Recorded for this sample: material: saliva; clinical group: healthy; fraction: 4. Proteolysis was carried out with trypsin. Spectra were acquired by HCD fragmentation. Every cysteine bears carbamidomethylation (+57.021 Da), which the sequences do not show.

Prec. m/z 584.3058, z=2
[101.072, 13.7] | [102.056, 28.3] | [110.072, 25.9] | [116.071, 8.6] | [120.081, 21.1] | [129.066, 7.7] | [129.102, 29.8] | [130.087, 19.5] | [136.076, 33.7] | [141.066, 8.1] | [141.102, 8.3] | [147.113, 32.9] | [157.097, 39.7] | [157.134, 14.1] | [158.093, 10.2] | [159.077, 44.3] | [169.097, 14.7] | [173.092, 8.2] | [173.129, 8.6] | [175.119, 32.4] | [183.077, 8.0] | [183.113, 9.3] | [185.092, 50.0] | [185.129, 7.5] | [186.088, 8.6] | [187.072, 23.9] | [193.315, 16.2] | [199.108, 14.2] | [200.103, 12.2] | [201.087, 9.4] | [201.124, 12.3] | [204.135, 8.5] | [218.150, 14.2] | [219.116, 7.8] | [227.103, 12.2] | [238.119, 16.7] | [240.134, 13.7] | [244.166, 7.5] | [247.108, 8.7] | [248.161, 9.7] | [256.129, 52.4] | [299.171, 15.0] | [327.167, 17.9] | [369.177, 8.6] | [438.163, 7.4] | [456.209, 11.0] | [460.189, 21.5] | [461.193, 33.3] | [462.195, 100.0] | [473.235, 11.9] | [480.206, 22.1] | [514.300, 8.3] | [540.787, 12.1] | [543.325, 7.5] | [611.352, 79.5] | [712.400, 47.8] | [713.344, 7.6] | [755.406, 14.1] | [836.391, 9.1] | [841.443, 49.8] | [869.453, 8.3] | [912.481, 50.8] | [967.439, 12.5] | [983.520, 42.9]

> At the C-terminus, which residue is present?
R (arginine).

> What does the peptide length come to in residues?
Its length is 11 residues.

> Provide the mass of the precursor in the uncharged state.
The neutral mass is 1166.597 Da, from (m/z − 1.00728) × 2.

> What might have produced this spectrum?
SPAAETPPLQ[Deamidated]R (confidence 99%)

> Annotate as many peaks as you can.
m/z 175.12: y1
m/z 514.30: y4
m/z 611.35: y5
m/z 712.40: y6
m/z 841.44: y7
m/z 912.48: y8
m/z 983.52: y9
m/z 540.79: y10(2+)
m/z 185.09: b2
m/z 256.13: b3
m/z 327.17: b4
m/z 456.21: b5
m/z 158.09: y1-NH3
m/z 238.12: b3-H2O
m/z 157.10: a2
m/z 299.17: a4
m/z 240.13: internal-PAA
m/z 369.18: internal-PAAE
m/z 102.06: imm. E

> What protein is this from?
Epidermal growth factor receptor kinase substrate 8-like protein 1 (EPS8L1, Q8TE68), residues 182 to 192.

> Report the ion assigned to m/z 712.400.
m/z 712.400 is identified as y6, representing the last 6 residues (TPPLQR), charge 1+.